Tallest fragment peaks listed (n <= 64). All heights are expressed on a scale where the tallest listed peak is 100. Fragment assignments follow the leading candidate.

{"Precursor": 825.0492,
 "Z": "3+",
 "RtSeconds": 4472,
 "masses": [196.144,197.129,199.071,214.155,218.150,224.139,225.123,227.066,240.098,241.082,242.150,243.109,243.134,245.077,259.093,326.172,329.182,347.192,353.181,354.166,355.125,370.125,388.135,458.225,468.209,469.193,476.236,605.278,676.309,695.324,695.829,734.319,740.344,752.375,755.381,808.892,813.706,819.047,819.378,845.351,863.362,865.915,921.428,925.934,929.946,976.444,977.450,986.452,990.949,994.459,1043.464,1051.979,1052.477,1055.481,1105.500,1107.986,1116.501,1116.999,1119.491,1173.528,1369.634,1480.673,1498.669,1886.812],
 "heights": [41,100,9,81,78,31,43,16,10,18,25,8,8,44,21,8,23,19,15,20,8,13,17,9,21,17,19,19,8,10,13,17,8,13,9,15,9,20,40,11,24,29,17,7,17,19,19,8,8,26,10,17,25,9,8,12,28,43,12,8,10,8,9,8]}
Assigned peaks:
  214.155 a(2)
  218.150 y(2)
  224.139 b(2)-H2O
  225.123 b(2)-NH3
  227.066 int. ED-H2O
  241.082 int. EE-H2O
  242.150 b(2)
  243.109 int. QN
  243.134 int. LE
  245.077 int. ED
  259.093 int. EE
  329.182 y(3)-H2O
  347.192 y(3)
  353.181 b(3)-H2O
  354.166 b(3)-NH3
  370.125 int. EEE-H2O
  388.135 int. EEE
  458.225 y(4)-H2O
  468.209 b(4)-H2O
  469.193 b(4)-NH3
  476.236 y(4)
  605.278 y(5)
  676.309 b(11)-H2O++
  695.324 y(11)++
  695.829 y(11)++ 13C
  734.319 y(6)
  740.344 b(12)-H2O++
  808.892 y(13)++
  819.047 precursor-H2O+++
  819.378 precursor-NH3+++
  845.351 y(7)-H2O
  863.362 y(7)
  865.915 y(14)++
  921.428 y(15)-NH3++
  925.934 b(15)-H2O++
  929.946 y(15)++
  976.444 y(8)
  977.450 y(8) 13C
  990.949 b(16)-NH3++
  994.459 y(16)++
  1043.464 y(17)-NH3++
  1051.979 y(17)++
  1052.477 y(17)++ 13C
  1107.986 y(18)-NH3++
  1116.501 y(18)++
  1116.999 y(18)++ 13C
  1119.491 b(18)-H2O++
  1369.634 b(11)
  1480.673 b(12)-NH3
Proposed peptide: QLEDEQNNLREQLEEEEEAK
Match probability: 0.99
Chemical formula: C100H161N29O44
Theoretical neutral mass: 2472.1252 Da
Error: +0.2 ppm
Intensity explained: 80%
Bond coverage: 15 of 19
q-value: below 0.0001
Protein's organism: Dicentrarchus labrax
Measured neutral mass: 2472.126 Da
Order taken from the database: Q1-L2, N8-L9, R10-E11, A19-K20

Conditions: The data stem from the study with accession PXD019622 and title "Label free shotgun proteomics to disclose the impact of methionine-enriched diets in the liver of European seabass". Sampled organism(s): Dicentrarchus labrax. The sample: material: liver; time: 85 days of feeding. The proteins underwent trypsin digestion. Note that the instrument was Q Exactive.